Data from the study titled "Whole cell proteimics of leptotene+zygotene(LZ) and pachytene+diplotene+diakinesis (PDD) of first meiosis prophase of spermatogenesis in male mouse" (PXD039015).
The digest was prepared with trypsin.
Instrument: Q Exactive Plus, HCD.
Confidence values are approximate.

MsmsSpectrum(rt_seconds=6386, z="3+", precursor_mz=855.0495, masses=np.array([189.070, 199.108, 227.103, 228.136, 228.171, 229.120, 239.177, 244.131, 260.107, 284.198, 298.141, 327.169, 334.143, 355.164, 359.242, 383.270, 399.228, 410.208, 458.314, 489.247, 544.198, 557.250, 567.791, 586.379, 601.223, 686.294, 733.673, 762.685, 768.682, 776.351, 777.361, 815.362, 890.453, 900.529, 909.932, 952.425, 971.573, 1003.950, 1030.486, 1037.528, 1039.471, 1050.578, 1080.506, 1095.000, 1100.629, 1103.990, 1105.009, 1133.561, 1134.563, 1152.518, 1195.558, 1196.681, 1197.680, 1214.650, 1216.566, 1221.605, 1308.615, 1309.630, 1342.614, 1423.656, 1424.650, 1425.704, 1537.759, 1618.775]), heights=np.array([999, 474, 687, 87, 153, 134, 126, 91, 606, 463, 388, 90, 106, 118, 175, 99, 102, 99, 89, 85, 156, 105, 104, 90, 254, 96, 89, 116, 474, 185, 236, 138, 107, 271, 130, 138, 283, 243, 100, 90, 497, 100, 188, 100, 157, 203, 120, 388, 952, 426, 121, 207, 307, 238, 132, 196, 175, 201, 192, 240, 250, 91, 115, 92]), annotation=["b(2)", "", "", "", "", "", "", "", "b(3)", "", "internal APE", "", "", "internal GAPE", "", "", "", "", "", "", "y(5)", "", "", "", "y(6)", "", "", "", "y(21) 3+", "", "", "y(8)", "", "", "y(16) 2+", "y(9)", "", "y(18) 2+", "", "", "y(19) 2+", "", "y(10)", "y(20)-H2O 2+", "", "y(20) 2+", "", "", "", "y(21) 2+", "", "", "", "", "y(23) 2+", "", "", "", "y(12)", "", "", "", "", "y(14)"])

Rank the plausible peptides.
MGAPEAGMAEYLFDKHTLGHGDES
Estimated confidence: 0.99
Probably co-isolated: GEFYNEASNLQVAIR, 2+, precursor 855.93. Ions: b(3) 334.143, y(3) 359.242, y(8) 900.529, y(11) 1214.650, b(13) 1423.656